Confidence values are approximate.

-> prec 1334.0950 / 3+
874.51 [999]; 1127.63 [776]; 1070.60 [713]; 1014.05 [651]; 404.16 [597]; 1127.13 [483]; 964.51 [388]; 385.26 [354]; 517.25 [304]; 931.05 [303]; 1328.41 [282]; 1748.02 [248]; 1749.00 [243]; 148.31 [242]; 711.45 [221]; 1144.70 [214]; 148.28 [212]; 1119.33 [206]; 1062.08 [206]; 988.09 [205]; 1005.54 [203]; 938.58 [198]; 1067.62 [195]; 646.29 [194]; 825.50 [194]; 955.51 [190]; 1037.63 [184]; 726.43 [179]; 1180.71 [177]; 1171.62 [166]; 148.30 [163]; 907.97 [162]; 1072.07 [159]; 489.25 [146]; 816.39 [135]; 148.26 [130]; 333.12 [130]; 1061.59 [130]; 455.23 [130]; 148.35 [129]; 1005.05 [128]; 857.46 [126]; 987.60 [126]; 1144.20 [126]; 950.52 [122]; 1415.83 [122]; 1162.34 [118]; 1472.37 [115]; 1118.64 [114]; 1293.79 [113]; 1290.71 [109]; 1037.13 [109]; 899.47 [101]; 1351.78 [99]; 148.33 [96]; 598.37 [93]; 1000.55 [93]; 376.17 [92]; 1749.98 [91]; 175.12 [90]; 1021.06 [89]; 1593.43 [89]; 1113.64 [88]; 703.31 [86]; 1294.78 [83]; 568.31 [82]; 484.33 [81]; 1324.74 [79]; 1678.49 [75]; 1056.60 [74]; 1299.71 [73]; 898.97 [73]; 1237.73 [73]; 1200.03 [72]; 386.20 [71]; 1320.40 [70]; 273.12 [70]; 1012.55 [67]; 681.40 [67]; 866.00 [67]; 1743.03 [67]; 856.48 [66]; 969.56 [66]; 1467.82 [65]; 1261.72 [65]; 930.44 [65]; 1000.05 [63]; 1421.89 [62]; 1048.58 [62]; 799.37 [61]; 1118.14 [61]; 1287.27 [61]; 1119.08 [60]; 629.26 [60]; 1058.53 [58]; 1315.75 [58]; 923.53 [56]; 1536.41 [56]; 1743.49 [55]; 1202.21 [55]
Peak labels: 175.12 y1; 273.12 internal SNA; 333.12 b3; 376.17 a4; 385.26 y3; 386.20 internal SNAI; 404.16 b4; 455.23 internal PNDK; 484.33 y4; 489.25 a5; 517.25 b5; 568.31 internal PNDKL; 598.37 y5; 629.26 b6-NH3; 646.29 b6; 681.40 internal PNDKLL; 703.31 b7; 711.45 y12²⁺; 726.43 y6; 799.37 b8-NH3; 816.39 b8; 825.50 y7; 857.46 b16²⁺; 866.00 y15-NH3²⁺; 874.51 y15²⁺; 898.97 b17-H2O²⁺; 899.47 b17-H2O²⁺ iso1; 907.97 b17²⁺; 930.44 b9; 931.05 y16²⁺; 938.58 y8; 955.51 b18-H2O²⁺; 964.51 b18²⁺; 987.60 y17²⁺; 988.09 y17²⁺ iso1; 1005.05 b19-H2O²⁺; 1005.54 b19-NH3²⁺; 1014.05 b19²⁺; 1037.13 y18²⁺; 1037.63 y18²⁺ iso1; 1058.53 b10; 1061.59 b20-H2O²⁺; 1062.08 b20-NH3²⁺; 1067.62 y9; 1070.60 b20²⁺; 1127.13 b21²⁺; 1127.63 b21²⁺ iso1; 1144.20 y20²⁺; 1144.70 y20²⁺ iso1; 1171.62 b11; 1180.71 y10; 1293.79 y11; 1299.71 b12; 1328.41 precursor-NH3³⁺; 1421.89 y12; 1748.02 y15; 1749.98 b32-H2O²⁺
Rank 1: MSNAIEGLNKLKEVADTIVIIPNDKLLEIVQNVPLR (confidence 99%)
PTMs: none; Molecular formula: C178H307N47O54S; Calculated monoisotopic mass: 3999.2442 Da; Intensity explained: 74%; Bonds covered: 27 of 35; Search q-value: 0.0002; From protein: Cell division protein FtsZ (ftsZ, Q6LXB6); Residues: 168-203; Organism: Methanococcus maripaludis; Neutral mass: 3999.263 Da; Order not shown by the fragments: M1-N3, E13-D16, P22-D24, P34-L35

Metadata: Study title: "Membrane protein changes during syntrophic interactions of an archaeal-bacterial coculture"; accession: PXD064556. Organisms in this study: Nitratidesulfovibrio vulgaris str. Hildenborough and Methanococcus maripaludis S2. Sample details: treatment: monoculture; material: whole cells; medium: CCMA medium, anaerobic, 37 °C; time: stationary phase. Proteins were cut into peptides with trypsin. Mass spectrometer Orbitrap Exploris 480, fragmentation HCD.